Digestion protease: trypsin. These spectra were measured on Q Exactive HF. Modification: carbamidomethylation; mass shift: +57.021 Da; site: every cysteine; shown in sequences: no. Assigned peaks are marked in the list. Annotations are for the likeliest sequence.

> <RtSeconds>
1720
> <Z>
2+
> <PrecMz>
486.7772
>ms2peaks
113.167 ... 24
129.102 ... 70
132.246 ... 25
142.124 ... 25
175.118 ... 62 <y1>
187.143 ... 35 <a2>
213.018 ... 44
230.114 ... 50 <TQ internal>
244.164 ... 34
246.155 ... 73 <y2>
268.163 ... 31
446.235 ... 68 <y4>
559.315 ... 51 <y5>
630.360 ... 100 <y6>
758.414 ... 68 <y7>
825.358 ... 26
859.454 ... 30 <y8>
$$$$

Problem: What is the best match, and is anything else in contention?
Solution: ITQAIAEAR, probability 0.99